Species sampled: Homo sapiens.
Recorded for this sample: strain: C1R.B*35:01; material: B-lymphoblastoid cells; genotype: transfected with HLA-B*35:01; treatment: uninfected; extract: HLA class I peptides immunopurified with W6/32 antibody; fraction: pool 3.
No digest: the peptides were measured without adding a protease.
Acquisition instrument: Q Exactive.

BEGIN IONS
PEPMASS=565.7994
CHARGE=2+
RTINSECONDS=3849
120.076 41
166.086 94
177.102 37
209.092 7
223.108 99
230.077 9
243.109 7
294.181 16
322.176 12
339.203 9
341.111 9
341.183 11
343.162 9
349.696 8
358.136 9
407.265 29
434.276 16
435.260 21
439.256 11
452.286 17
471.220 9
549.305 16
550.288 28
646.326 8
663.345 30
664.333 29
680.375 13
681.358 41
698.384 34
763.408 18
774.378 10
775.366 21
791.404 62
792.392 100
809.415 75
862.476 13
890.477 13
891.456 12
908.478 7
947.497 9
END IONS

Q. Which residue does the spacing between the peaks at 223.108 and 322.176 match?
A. The peaks are 99.068 apart, matching valine (V) with residue mass 99.068.

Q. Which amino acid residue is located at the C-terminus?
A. That is phenylalanine (F).

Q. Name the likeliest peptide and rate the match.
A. QPLLDNQVGF (99%)

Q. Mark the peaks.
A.
166.086  y(1)
223.108  y(2)
322.176  y(3)
792.392  y(7)
339.203  b(3)
452.286  b(4)
681.358  b(6)
809.415  b(7)
908.478  b(8)
774.378  y(7)-H2O
775.366  y(7)-NH3
209.092  b(2)-NH3
434.276  b(4)-H2O
435.260  b(4)-NH3
549.305  b(5)-H2O
550.288  b(5)-NH3
663.345  b(6)-H2O
664.333  b(6)-NH3
791.404  b(7)-H2O
890.477  b(8)-H2O
891.456  b(8)-NH3
947.497  b(9)-H2O
230.077  int DN
243.109  int NQ
343.162  int LDN
358.136  int DNQ
439.256  int PLLD
471.220  int LDNQ

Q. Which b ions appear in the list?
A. b3, b4, b6, b7 and b8.

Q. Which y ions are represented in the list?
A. y1, y2, y3 and y7.